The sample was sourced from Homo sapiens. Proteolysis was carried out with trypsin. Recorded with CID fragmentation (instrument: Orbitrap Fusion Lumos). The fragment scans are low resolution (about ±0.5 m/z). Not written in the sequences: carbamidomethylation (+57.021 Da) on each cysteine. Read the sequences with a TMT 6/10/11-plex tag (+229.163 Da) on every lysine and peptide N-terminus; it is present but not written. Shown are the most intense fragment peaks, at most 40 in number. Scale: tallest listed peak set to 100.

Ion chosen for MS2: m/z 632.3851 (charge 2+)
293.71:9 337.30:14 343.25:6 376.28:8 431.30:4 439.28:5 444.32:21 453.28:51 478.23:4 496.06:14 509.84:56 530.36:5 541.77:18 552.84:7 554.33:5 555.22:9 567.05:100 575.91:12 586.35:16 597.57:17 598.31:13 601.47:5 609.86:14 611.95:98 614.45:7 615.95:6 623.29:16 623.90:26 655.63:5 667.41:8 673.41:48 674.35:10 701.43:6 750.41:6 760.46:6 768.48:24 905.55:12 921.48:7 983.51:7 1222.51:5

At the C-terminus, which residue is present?
L/I, that is, leucine or isoleucine.

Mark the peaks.
921.48,y8
343.25,b1 +L
554.33,b3 +PN
667.41,b4 +L
768.48,b5 +T
905.55,b6 +H
453.28,b6²⁺
509.84,b7²⁺ +L
567.05,b8²⁺ +N
478.23,y4-H2O
750.41,b5-H2O
623.29,p-H2O²⁺

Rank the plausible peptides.
LPNLTHLNL
Certainty: 99%
Next best: none in contention

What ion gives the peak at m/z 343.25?
What appears at m/z 343.25 is b1, namely the first residue (L), charge 1+.